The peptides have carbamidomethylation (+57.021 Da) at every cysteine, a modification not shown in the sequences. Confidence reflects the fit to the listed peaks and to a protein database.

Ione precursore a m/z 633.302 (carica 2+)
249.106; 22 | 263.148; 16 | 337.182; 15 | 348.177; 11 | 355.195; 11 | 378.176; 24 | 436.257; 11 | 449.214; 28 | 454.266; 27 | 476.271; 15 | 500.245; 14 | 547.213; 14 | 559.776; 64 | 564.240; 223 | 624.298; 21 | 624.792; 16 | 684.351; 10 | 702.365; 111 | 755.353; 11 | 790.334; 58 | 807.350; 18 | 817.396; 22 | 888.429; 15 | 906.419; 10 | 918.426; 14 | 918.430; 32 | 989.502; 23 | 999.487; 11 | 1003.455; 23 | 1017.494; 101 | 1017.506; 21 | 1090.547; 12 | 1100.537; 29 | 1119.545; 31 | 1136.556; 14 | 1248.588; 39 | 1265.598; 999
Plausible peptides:
1. ETFADRLVAED | 50%
Labelled peaks: y6 = 702.365; y7 = 817.396; y8 = 888.429; y10 = 1136.556; b5 = 564.240; y6-H2O = 684.351; y9-H2O = 1017.506; y10-NH3 = 1119.545; y10-H2O++ = 559.776; prec-H2O++ = 624.298; prec-NH3++ = 624.792

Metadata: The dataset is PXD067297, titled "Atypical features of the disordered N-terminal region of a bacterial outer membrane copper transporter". Origin (species): Caulobacter vibrioides NA1000. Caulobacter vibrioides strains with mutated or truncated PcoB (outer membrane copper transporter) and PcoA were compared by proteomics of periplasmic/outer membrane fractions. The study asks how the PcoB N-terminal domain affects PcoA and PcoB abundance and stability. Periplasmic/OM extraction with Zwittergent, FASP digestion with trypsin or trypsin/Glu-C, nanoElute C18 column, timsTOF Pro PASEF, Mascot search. Sample details: strain: NA1000; medium: PYE. Protein digestion was performed with trypsin. Instrument | timsTOF Pro.